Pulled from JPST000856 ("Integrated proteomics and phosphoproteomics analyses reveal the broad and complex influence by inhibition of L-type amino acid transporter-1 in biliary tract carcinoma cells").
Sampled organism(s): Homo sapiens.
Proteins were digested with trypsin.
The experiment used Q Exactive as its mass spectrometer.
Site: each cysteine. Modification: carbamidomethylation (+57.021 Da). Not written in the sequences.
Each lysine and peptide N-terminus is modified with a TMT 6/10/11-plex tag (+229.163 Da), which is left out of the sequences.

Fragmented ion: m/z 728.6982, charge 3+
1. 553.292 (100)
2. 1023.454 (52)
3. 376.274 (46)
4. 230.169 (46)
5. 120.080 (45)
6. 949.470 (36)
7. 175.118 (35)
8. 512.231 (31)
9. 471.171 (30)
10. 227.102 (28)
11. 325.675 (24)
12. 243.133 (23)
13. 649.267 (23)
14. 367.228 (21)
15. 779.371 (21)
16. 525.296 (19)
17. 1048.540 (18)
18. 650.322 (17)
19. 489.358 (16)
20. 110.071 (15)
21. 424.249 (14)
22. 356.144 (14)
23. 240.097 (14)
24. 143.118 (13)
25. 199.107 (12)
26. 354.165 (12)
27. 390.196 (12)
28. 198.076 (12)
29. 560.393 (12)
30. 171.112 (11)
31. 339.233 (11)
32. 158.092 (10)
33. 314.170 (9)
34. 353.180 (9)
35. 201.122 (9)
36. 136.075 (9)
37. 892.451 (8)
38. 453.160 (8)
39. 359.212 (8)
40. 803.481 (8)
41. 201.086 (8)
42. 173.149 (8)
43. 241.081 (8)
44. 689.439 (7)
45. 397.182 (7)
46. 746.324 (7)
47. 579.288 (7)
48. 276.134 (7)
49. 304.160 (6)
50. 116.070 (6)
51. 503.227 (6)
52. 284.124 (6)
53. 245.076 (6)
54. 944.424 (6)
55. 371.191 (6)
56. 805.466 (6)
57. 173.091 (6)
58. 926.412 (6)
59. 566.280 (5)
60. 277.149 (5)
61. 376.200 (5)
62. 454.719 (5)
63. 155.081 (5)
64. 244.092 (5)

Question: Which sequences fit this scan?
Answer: HGEPEEDIVGLQ(deam)AFQER
Probability: 99%
Also possible: none close

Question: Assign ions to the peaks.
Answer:
110.071,H immonium
120.080,F immonium
143.118,internal-GL-CO
158.092,y1-NH3
171.112,internal-GL
173.091,internal-Q(deam)A-CO
175.118,y1
199.107,internal-EP-CO
201.086,internal-Q(deam)A
227.102,internal-EP
230.169,cleaved tag
243.133,internal-LQ(deam)
245.076,internal-ED
276.134,internal-FQ
277.149,b3 2+
284.124,internal-GEP
304.160,y2
314.170,internal-LQ(deam)A
325.675,b4 2+
339.233,a1
356.144,internal-EPE
367.228,b1
371.191,internal-GLQ(deam)A
390.196,b5 2+
424.249,b2
454.719,b6 2+
471.171,internal-PEED
503.227,b7-H2O 2+
512.231,b7 2+
525.296,a3
553.292,b3
579.288,y4
650.322,y5
779.371,y6
892.451,y7
949.470,y8
1023.454,b7
1048.540,y9

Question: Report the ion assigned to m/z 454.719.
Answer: It is b6 2+ at m/z 454.719: the first 6 residues (HGEPEE), charge 2+.

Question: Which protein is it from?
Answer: Nuclear pore complex protein Nup155 (NUP155, O75694), residues 952 to 968.